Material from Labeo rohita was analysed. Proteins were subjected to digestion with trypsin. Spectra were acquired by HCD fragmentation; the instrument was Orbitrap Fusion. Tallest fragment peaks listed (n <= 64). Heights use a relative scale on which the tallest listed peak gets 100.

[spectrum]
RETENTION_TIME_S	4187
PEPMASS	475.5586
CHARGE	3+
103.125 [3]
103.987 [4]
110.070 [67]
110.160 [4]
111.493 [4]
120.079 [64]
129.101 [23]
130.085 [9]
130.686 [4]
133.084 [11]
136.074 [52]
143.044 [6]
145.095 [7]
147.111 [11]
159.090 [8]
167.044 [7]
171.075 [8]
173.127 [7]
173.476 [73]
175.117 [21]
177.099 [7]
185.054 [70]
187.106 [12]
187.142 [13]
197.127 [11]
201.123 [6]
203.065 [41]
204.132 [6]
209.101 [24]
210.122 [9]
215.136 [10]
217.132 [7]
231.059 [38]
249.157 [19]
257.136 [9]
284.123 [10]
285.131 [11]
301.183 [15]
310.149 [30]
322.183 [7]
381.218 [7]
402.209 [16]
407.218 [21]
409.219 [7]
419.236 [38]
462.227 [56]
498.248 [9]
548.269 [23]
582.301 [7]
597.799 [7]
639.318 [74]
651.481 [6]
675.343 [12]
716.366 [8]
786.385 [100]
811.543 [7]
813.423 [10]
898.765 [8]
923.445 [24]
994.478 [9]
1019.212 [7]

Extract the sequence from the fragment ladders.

For precursor m/z 475.5586 and charge 3+: neutral mass 1423.654 Da.

Reading the y ions from the C-terminus, with water plus a proton (19.018) as the start:
y1 175.117: +156.099 = R
y2 322.183: +147.066 = F
y3 419.236: +97.053 = P
y4 582.301: +163.065 = Y
y5 639.318: +57.017 = G
y6 786.385: +147.067 = F
y7 923.445: +137.060 = H
y8 994.478: +71.033 = A
Delta mass, final y ion to intact peptide (MH+): 430.18 = a gap of unknown composition

What the steps support is [430.18]AHFGYPFR; they leave the rest open.

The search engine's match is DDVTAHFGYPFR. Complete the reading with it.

DDVT weighs 430.170, for the gap of 430.18.
Peptide mass: 1423.652 Da (calculated).

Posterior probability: 0.99
Identified fragments: 175.117 (y1), 322.183 (y2), 419.236 (y3), 210.122 (y3 2+), 582.301 (y4), 639.318 (y5), 786.385 (y6), 923.445 (y7), 462.227 (y7 2+), 994.478 (y8), 548.269 (y9 2+), 597.799 (y10 2+), 231.059 (b2), 402.209 (y3-NH3), 203.065 (a2), 173.127 (int VT-CO), 201.123 (int VT), 209.101 (int AH), 257.136 (int HF-CO), 285.131 (int HF), 310.149 (int TAH), 409.219 (int VTAH), 110.070 (immonium H), 120.079 (immonium F), 136.074 (immonium Y)